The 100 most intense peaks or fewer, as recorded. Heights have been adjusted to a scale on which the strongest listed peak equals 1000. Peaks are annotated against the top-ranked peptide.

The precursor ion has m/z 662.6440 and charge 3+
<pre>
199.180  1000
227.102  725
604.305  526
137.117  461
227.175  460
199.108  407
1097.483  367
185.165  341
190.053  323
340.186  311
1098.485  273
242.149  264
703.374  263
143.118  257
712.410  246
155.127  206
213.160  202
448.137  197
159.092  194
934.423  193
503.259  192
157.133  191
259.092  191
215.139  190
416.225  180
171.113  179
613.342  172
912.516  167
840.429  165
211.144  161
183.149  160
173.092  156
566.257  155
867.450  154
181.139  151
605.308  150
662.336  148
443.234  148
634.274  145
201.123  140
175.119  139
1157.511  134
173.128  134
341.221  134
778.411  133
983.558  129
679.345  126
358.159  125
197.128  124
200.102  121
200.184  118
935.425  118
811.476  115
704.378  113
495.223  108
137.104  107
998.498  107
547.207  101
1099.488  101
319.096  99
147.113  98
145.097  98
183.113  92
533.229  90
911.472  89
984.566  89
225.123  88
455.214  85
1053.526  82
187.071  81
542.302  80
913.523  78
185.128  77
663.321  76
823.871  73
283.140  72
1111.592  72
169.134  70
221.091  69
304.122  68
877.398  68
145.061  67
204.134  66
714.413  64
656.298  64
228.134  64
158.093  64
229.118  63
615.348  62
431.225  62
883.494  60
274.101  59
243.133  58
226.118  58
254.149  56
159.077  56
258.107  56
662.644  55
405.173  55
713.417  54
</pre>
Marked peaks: 158.093 [y1-NH3], 175.119 [y1], 183.149 [a2], 200.102 [y4-NH3++], 211.144 [b2], 340.186 [b3], 416.225 [y4], 503.259 [y5], 604.305 [y6], 605.308 [y6 13C], 662.644 [parent+++], 703.374 [y7], 704.378 [y7 13C], 823.871 [y16++], 840.429 [y8], 911.472 [y9], 998.498 [y10]
Top candidate: IPEIN(deam)SSDMSAHVTSPSGR [0.99]
Modified residues: deamidation on N5; Theoretical neutral mass: 1984.9160 Da; Bond coverage: 10 of 18; Protein match: Filamin-B (FLNB, O75369); Location: 2121-2139; Species: Homo sapiens

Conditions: Species: Homo sapiens. Experimental condition: material: cell lysate; treatment: SPROX oxidation in chemical denaturant. The protease here was trypsin. The experiment used HCD for fragmentation.